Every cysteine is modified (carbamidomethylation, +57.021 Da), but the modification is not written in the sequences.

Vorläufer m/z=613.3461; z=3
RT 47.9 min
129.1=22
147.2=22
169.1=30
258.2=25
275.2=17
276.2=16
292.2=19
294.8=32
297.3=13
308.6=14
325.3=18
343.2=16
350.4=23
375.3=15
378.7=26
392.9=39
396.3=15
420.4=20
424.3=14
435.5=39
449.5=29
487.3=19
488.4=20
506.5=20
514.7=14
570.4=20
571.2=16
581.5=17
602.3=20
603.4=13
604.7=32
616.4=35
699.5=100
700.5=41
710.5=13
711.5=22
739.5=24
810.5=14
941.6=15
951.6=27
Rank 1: (+26)-HQKPVPALNQPGGIVEK
Chance of being right: 0.70
Peak identities: 699.5 y7, 700.5 y7 13C, 392.9 b7^2+, 616.4 b5, 449.5 b8^2+, 258.2 y2-18, 350.4 y7^2+, 129.1 y1-18, 147.2 y1, 570.4 b10^2+, 506.5 b9^2+, 488.4 y4, 602.3 y6, 420.4 b3, 292.2 b2, 275.2 b2-17, 276.2 y2, 941.6 y9, 375.3 y3, 810.5 y8-17

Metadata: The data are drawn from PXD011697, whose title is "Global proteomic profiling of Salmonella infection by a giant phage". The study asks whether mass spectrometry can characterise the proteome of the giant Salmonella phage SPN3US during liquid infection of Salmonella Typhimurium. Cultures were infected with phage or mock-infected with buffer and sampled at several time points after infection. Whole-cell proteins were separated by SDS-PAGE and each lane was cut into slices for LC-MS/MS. Recorded for this sample: organism: Salmonella enterica serovar Typhimurium; material: cells; medium: M9CA medium with glucose. Proteolysis: trypsin. Spectrometer: Orbitrap Fusion Lumos. Fragment masses are of low resolution, good to about 0.5 m/z.